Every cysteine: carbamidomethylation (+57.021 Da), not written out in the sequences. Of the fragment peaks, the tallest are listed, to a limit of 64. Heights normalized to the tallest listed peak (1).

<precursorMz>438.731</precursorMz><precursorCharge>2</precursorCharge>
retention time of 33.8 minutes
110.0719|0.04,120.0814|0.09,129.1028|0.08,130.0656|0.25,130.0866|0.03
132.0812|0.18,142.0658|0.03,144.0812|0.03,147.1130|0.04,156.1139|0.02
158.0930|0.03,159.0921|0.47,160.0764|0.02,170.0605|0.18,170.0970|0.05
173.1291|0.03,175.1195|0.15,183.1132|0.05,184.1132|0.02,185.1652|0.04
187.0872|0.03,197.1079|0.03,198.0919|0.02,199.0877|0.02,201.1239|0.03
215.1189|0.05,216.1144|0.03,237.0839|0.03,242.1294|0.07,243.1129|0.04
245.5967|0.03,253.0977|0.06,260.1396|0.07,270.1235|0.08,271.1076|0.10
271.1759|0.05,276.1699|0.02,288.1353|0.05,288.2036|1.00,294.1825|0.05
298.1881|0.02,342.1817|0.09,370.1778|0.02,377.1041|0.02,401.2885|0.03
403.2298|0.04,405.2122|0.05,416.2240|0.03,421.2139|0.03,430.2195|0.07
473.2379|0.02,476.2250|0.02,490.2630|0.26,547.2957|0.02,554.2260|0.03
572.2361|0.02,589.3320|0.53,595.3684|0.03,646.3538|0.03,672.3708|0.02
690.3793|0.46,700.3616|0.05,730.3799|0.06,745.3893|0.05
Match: WTVSN[Deamidated]LR (confidence 99%)
Elemental formula: C39H61N11O12; Calculated mass: 875.4501 Da; Backbone bonds with an ion: 6 of 6; Protein match: Polyglutamylase complex subunit TTLL1 (TTLL1, O95922); Residues: 260-266; Species: Homo sapiens
Fragment ions:
ion	m/z
y2	288.2036
y5	589.3320
immonium W	159.0921
y6	690.3793
y4	490.2630
y1	175.1195
b2-H2O	270.1235
precursor-NH3(2+)	430.2195
a2	260.1396
b2	288.1353
y2-NH3	271.1759
internal TV-H2O	183.1132
y3	403.2298
y1-NH3	158.0930
internal TV	201.1239
internal TV-CO	173.1291
y6-H2O	672.3708
b5-NH3	572.2361
y4-NH3	473.2379

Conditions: Derived from Homo sapiens. Digestion of the proteins employed trypsin. Fragmentation = HCD.